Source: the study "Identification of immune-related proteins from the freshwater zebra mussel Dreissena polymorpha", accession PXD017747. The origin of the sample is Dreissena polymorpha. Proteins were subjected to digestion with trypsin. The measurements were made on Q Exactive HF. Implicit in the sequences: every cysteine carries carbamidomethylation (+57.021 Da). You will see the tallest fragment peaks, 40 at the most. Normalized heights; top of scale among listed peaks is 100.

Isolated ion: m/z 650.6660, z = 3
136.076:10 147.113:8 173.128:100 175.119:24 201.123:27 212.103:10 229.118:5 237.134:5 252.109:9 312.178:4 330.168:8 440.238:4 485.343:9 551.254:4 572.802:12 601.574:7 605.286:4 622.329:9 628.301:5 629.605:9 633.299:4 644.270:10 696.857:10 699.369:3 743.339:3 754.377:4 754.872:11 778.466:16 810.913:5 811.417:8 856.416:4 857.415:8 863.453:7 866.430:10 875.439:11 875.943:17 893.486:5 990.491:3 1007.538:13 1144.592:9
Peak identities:
  175.119 y1
  312.178 y2
  440.238 y3
  778.466 y6
  893.486 y7
  1007.538 y8
  1144.592 y9
  572.802 y9++
  696.857 y11++
  754.377 y12++
  810.913 y13++
  875.439 y14++
  201.123 b2
  330.168 b3
  866.430 y14-H2O++
  173.128 a2
  229.118 int(VE)
  252.109 int(HN)
  811.417 y13++ iso1
  875.943 y14++ iso1
First choice: TVELDTFHNDKPIQHR (confidence 0.99)
Formula: C85H132N26O27 | Calculated mass: 1948.9755 Da | Precursor mass error: +0.3 ppm | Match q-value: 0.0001 | Protein's organism: Dreissena polymorpha | Neutral mass: 1948.976 Da